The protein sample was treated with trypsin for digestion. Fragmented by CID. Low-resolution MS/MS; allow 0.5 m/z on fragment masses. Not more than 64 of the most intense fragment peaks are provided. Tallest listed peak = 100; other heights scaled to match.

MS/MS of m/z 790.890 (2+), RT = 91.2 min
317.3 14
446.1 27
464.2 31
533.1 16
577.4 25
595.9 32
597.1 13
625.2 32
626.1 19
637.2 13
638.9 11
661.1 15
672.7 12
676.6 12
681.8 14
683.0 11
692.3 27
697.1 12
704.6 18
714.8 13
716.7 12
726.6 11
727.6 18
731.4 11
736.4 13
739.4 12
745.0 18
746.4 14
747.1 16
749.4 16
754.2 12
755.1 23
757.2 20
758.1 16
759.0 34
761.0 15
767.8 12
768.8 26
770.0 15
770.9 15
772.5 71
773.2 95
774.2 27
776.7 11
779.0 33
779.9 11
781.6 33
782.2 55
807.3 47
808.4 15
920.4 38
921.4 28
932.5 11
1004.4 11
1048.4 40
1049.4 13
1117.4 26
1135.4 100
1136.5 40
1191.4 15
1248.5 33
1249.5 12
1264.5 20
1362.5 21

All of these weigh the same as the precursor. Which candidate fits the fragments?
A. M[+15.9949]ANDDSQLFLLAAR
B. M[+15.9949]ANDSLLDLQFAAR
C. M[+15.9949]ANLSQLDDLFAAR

C - M[+15.9949]ANLSQLDDLFAAR. For the b and y ions, the match counts are 6 for A, 9 for B and 19 for C.

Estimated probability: 0.99
Marked peaks:
446.1: b4
464.2: y4
533.1: b5
577.4: y5
625.2: y11++
661.1: b6
681.8: y12++
692.3: y6
757.2: b7-NH3
781.6: p-H2O++
807.3: y7
808.4: y7 M+1
920.4: y8
921.4: y8 M+1
1004.4: b9
1048.4: y9
1049.4: y9 M+1
1117.4: b10
1135.4: y10
1136.5: y10 M+1
1248.5: y11
1249.5: y11 M+1
1264.5: b11
1362.5: y12